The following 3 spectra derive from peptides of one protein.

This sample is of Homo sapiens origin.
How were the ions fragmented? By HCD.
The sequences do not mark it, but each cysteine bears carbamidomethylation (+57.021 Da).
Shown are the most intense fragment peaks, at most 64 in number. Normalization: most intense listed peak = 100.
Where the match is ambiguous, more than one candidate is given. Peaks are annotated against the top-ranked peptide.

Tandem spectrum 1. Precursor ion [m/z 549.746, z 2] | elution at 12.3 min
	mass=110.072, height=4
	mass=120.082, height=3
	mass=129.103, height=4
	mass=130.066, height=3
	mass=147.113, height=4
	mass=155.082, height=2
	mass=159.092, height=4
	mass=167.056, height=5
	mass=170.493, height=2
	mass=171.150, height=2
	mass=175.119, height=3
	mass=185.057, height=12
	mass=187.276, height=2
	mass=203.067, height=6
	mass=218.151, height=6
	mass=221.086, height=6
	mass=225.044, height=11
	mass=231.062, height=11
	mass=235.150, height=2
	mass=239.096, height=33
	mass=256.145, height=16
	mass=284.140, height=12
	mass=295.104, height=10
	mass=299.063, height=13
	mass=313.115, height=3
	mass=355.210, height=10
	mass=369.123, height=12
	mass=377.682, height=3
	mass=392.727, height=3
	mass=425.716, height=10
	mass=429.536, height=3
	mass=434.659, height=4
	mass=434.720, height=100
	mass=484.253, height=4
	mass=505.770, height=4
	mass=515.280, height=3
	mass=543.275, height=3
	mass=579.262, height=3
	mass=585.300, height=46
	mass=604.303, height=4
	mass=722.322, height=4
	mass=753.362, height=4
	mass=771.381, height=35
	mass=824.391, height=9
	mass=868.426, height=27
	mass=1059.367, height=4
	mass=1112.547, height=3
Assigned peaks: immonium H 110.072, y1-H2O 129.103, y1 147.113, immonium W 159.092, a2 203.067, y2 218.151, b2 231.062, internal-PW-CO 256.145, internal-PW 284.140, y3 355.210, y6-NH3++ 377.682, y7-H2O++ 425.716, y7++ 434.720, y4 484.253, y5 585.300, y6 771.381, y7 868.426
Likeliest peptide: DDPWTEHAK
Assignment confidence: 0.99
Competing matches: none

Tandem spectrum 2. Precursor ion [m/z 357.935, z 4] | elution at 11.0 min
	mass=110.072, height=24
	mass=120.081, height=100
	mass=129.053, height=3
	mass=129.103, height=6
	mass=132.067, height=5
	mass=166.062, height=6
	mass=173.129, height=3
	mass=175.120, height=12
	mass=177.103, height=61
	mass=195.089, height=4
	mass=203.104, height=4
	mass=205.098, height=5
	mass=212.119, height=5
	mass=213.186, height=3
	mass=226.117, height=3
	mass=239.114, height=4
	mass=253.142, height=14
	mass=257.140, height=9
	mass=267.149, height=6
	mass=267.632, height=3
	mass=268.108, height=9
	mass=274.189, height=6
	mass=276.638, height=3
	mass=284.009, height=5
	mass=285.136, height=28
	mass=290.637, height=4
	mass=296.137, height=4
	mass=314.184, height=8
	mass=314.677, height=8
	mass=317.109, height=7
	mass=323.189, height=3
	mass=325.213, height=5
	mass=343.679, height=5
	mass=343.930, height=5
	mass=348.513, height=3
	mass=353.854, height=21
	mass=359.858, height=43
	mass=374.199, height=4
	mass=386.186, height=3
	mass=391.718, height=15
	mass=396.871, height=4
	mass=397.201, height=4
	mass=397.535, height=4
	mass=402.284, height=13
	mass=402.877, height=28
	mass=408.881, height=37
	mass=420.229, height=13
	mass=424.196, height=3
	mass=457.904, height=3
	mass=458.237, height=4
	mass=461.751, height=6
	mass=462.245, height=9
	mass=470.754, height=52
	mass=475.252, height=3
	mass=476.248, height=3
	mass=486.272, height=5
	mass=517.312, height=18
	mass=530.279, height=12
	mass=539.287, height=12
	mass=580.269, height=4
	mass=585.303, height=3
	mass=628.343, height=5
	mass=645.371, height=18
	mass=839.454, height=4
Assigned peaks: immonium H 110.072, immonium F 120.081, y1 175.120, a2 177.103, internal-GH 195.089, b2 205.098, internal-HT 239.114, internal-FH-CO 257.140, y2 274.189, internal-FH 285.136, internal-HTG 296.137, y5-H2O++ 314.184, y5-NH3++ 314.677, y5++ 323.189, y11++++ 343.679, y11++++ 13C 343.930, y9+++ 359.858, internal-FHT 386.186, y6++ 391.718, y3 402.284, y10+++ 408.881, y7++ 420.229, internal-TGHQ 424.196, y11+++ 457.904, y11+++ 13C 458.237, y8-H2O++ 461.751, y8-NH3++ 462.245, y8++ 470.754, y4 517.312, y9-H2O++ 530.279, y9++ 539.287, y5-NH3 628.343, y5 645.371, y7 839.454
Likeliest peptide: GFFHTGHQDKVR
Assignment confidence: 0.99
Competing matches: none

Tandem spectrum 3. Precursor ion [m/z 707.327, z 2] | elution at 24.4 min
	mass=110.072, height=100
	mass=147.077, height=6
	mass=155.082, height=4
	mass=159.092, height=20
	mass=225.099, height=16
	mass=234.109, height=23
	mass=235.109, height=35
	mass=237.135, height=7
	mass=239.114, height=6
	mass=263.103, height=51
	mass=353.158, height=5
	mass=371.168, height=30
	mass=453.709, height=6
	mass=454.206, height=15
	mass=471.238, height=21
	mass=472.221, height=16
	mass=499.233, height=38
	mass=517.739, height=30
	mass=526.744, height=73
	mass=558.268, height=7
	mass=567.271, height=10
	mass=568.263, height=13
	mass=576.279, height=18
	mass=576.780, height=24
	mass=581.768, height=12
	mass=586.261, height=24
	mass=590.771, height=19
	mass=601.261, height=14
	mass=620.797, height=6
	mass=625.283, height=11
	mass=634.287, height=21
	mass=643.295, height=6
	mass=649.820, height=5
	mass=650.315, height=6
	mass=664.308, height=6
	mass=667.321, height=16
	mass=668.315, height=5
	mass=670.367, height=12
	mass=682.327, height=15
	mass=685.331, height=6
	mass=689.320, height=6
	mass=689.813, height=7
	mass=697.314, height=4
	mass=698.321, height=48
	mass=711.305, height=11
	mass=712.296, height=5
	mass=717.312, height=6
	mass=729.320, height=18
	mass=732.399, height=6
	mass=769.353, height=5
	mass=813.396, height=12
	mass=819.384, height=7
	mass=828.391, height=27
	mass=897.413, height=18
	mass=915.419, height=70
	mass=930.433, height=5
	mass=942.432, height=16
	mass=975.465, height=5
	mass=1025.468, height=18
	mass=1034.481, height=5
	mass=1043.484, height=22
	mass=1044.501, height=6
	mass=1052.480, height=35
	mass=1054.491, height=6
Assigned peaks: immonium H 110.072, y1 147.077, internal-HS 225.099, y2 234.109, a2 235.109, internal-VH 237.135, internal-TH 239.114, b2 263.103, y3-H2O 353.158, y3 371.168, y4-H2O 454.206, a4 471.238, y4 472.221, b4 499.233, y9-H2O++ 517.739, y9++ 526.744, a5 558.268, y10-H2O++ 567.271, y10++ 576.279, y10++ 13C 576.780, b10-H2O++ 581.768, b5 586.261, b10++ 590.771, y5 601.261, b11-H2O++ 625.283, b11++ 634.287, y11++ 649.820, b6-H2O 667.321, b6 685.331, p-H2O++ 698.321, y6-H2O 711.305, y6-NH3 712.296, y6 729.320, b7 813.396, y7 828.391, y8-H2O 897.413, y8 915.419, b8 942.432, b9-H2O 1025.468, y9-H2O 1034.481, b9 1043.484, y9 1052.480
Likeliest peptide: DFVHSVQETHSQ
Assignment confidence: 0.99
Competing matches: none

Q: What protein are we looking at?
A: Baculoviral IAP repeat-containing protein 7 (BIRC7, Q96CA5).

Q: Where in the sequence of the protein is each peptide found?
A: GFFHTGHQDKVR (112-123), DDPWTEHAK (138-146), DFVHSVQETHSQ (161-172).

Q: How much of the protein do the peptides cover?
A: The peptides include 33 of the 298 residues of the protein (11%).